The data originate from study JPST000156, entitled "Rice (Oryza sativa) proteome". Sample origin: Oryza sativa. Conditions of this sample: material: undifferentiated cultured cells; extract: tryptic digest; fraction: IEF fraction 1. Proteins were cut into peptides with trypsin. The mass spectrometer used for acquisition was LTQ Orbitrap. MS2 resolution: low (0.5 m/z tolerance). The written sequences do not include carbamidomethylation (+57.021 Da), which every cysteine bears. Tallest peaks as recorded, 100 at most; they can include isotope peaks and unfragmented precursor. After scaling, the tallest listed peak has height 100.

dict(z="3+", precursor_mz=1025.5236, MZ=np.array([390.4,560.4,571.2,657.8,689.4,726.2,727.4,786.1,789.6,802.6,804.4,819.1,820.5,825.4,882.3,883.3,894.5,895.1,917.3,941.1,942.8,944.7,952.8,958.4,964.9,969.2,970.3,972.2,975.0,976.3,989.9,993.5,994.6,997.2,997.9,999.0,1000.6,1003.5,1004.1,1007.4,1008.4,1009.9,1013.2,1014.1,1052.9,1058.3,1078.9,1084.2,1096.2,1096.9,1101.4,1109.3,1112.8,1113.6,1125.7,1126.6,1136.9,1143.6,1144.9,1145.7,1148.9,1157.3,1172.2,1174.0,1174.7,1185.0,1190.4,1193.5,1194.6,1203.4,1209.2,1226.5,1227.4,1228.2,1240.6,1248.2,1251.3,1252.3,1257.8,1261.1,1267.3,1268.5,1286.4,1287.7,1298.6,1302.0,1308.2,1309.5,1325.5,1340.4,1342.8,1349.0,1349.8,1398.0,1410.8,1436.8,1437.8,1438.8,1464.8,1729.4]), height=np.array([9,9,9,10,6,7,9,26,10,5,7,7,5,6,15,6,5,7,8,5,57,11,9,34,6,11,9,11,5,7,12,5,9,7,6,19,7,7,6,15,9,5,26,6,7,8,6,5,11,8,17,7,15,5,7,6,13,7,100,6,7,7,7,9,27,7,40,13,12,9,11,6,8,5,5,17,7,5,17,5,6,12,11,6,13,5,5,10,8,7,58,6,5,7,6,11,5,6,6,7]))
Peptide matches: {"(+42.01)-AAADEASKPPPLPPYPEMILAAIEGLNEK": "99%"}
Modified residues: acetylation on the N-terminus
Chemical formula: C139H220N32O44S
Theoretical neutral mass: 3073.5682 Da
Share of listed intensity explained: 37%
Protein: HMG-Y-related protein A (P0479C08.106, A0A5S6R6U8)
Protein's organism: Oryza sativa
Neutral mass: 3073.549 Da
Interpreted peaks: 390.4 y3, 560.4 y5, 571.2 b6, 689.4 y6, 802.6 y7, 894.5 y16++, 942.8 y17++, 944.7 y9 or b18-NH3++, 952.8 b18++, 958.4 y27-H2O+++, 1101.4 b21++, 1144.9 y21++, 1190.4 b12, 1193.5 b23++, 1209.2 y22++, 1287.7 b13, 1342.8 b26++, 1436.8 y27-H2O++, 1464.8 b28++